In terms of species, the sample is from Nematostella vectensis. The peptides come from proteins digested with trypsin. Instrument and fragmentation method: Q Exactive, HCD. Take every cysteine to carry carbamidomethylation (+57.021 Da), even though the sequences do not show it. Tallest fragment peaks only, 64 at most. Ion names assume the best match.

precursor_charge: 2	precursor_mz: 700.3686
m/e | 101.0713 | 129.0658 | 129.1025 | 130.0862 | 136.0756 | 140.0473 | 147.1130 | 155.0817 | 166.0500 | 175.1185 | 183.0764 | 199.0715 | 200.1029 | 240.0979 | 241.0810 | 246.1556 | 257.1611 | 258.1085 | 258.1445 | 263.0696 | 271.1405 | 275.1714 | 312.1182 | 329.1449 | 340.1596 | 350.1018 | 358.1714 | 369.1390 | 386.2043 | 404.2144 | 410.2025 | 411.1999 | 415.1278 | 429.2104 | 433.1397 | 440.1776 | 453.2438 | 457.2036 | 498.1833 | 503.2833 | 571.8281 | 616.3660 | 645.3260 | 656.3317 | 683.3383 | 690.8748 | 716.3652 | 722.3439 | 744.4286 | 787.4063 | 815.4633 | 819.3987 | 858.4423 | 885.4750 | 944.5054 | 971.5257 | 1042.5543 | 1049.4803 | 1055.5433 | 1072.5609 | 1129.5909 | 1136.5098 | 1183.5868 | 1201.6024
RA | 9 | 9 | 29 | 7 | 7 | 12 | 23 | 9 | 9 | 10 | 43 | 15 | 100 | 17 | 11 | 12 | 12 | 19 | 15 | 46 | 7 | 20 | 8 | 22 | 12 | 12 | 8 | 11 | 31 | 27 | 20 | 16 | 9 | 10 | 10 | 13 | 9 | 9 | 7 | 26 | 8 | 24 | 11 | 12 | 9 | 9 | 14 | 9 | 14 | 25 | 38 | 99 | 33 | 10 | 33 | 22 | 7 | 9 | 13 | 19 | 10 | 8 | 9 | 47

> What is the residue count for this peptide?
Number of residues: 15.

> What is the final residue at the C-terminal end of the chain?
Residue: lysine (K).

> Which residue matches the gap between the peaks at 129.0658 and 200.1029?
The separation is 71.0371, consistent with alanine (A) at residue mass 71.0371.

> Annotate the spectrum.
101.0713 is a2, 129.0658 is b2, 129.1025 is y1-H2O, 130.0862 is y1-NH3, 147.1130 is y1, 200.1029 is b3, 257.1611 is y2-H2O, 258.1445 is y2-NH3, 271.1405 is b4, 275.1714 is y2, 340.1596 is b5-H2O, 358.1714 is b5, 386.2043 is y3-NH3, 411.1999 is b6-H2O, 429.2104 is b6, 645.3260 is y5, 716.3652 is y6, 787.4063 is y7, 858.4423 is y8, 971.5257 is y9, 1042.5543 is y10, 1129.5909 is y11

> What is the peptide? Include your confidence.
GAAASAIAAANQQQK - 0.99

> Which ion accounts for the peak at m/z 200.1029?
m/z 200.1029 corresponds to b3, i.e. the first 3 residues (GAA), charge 1+.